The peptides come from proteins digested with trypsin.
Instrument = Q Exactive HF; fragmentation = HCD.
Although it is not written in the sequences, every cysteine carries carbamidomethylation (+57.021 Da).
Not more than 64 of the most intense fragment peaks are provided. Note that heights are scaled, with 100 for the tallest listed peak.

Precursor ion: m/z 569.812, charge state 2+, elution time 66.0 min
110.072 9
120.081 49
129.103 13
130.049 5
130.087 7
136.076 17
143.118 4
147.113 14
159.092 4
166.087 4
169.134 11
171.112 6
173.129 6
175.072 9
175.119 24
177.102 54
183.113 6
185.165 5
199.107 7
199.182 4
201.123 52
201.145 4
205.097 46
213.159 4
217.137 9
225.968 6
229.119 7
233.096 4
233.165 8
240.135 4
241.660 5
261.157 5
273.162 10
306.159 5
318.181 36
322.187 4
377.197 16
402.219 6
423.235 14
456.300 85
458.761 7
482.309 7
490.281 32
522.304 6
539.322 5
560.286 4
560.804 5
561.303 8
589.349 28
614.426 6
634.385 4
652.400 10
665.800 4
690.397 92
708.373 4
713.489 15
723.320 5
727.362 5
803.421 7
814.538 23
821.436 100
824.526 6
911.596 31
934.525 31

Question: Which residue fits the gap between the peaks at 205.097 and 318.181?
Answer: Gap: 113.084 | Match: leucine or isoleucine (L/I) | Residue mass: 113.084

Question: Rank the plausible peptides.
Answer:
#1 GFLMTVIAMR	very high, 99%

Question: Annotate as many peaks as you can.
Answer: imm. F (120.08) | internal-TV-CO (173.13) | y1 (175.12) | a2 (177.10) | internal-TV-H2O (183.11) | internal-VI-CO (185.17) | internal-TV (201.12) | b2 (205.10) | internal-VI (213.16) | internal-MT (233.10) | y2 (306.16) | b3 (318.18) | y3 (377.20) | y7-H2O^2+ (402.22) | y8-H2O^2+ (458.76) | y4 (490.28) | p-H2O^2+ (560.80) | y5 (589.35) | y6 (690.40) | y7-H2O (803.42) | y7 (821.44) | y8 (934.53)
Probable co-eluting peptide: DLPTVQLLIK (2+, m/z 570.36): y1 (147.11) | b2 (229.12) | y5 (614.43) | y6 (713.49) | y7 (814.54) | y8 (911.60)